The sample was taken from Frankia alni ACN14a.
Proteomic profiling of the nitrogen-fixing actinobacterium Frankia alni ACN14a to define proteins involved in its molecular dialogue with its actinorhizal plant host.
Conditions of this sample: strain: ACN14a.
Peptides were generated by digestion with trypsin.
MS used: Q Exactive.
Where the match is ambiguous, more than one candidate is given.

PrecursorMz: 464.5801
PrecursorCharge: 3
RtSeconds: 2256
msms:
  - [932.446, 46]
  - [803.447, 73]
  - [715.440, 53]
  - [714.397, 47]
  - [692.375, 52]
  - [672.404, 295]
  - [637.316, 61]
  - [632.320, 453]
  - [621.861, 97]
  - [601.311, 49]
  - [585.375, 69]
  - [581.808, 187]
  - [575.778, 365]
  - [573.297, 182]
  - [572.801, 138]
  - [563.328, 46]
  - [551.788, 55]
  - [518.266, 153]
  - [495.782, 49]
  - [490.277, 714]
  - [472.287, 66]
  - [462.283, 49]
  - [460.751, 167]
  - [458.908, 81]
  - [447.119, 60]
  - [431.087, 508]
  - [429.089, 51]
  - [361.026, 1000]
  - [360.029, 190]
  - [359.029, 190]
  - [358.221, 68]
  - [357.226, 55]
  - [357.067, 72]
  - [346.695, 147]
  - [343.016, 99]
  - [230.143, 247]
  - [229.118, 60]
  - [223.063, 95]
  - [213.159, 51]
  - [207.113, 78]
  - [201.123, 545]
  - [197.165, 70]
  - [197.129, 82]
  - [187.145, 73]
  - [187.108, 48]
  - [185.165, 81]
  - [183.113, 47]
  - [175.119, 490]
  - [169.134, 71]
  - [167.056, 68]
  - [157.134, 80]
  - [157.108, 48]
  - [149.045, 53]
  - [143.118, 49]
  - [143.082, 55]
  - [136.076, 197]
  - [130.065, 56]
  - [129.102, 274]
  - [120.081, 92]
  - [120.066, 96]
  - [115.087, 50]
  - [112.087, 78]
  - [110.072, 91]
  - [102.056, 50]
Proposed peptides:
  KIDDLDRVFDR: confident, 99%
Elemental formula: C60H98N18O20; Theoretical neutral mass: 1390.7205 Da; Matched intensity: 22%; Bonds covered: 6 of 10; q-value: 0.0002
Fragment matches:
m/z 175.119: y1
m/z 632.320: y10²⁺
m/z 575.778: y9²⁺
m/z 460.751: y7²⁺
m/z 518.266: y8²⁺
m/z 346.695: y5²⁺
m/z 120.081: imm(F)
m/z 458.908: prec-NH3³⁺
m/z 112.087: imm(R-NH3)
m/z 157.108: y1-H2O